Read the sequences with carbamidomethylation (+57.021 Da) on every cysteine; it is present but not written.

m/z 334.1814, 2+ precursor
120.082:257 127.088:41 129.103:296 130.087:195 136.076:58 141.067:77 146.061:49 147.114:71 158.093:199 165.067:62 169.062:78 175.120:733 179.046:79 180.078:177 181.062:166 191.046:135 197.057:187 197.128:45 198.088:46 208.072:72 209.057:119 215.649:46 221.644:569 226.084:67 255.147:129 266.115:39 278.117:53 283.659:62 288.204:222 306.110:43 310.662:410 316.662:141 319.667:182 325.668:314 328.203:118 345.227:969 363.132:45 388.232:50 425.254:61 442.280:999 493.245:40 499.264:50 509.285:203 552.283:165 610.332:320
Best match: GE(-18.01)GPGLR (0.90)
Molecular formula: C28H46N10O9 | Theoretical neutral mass: 666.3449 Da | Precursor error: +5.0 ppm | Matched intensity: 58% | Measured neutral mass: 666.348 Da
Interpreted peaks: a2 = 141.067, y1-NH3 = 158.093, b2 = 169.062, y1 = 175.120, a3 = 198.088, b3-H2O = 208.072, y4++ = 221.644, b3 = 226.084, int(E(-18.01)GP) = 266.115, y2 = 288.204, parent-NH3++ = 325.668, y3-NH3 = 328.203, y3 = 345.227, y4-NH3 = 425.254, y4 = 442.280, b6 = 493.245, y6 = 610.332

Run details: The sample was prepared from Arabidopsis thaliana. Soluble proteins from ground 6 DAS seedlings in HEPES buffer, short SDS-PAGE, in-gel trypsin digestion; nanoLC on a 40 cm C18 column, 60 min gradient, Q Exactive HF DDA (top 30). Conditions of this sample: strain: Col-0; genotype: wild type; material: seedlings (cotyledons); treatment: lincomycin; time: 6 days after sowing; extract: soluble protein fraction. The proteins were cleaved with trypsin.